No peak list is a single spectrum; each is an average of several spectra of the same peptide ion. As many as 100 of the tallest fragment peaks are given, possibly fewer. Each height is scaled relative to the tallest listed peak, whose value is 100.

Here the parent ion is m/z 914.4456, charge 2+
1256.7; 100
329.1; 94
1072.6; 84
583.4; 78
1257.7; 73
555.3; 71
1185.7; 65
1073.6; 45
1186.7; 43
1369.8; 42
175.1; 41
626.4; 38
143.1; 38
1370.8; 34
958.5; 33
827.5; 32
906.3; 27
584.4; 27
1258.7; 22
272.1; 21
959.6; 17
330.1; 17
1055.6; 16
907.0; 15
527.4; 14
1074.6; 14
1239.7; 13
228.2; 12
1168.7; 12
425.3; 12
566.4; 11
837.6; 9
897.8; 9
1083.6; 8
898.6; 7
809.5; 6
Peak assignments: y1 +R 175.1 | y3 +LH 425.3 | y5 +GT 583.4 | y7 +ED 827.5 | y8 +M 958.5 | y9 +N 1072.6 | y10 +L 1185.7 | y11 +A 1256.7 | y12 +I 1369.8 | y5-NH3 566.4 | y7-H2O 809.5 | y9-NH3 1055.6 | y10-NH3 1168.7 | y11-NH3 1239.7 | b2-NH3 272.1 | b3-NH3 329.1 | b5-NH3 555.3 | b6-NH3 626.4 | precursor-NH3^2 906.3 | y5+i 584.4 | y8+i 959.6 | y9+i 1073.6 | y10+i 1186.7 | y11+i 1257.7 | y12+i 1370.8
Candidate sequences:
1) C[+57.0215]QGIIALNMEDGTLHR (95%)
2) QC[+57.0215]GIIALNMEDGTLHR (5%)
The peaks leave doubt about the order of one residue pair.
PTMs: carbamidomethylation on C1 | Calculated mass: 1826.8767 Da | Residues the ladder does not order: C1-I4, E10-D11, G12-T13, L14-H15

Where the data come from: The sample was prepared from Zea mays. Fragment ions were generated by HCD. Fragments were measured at unit resolution, so match them within 0.5 m/z.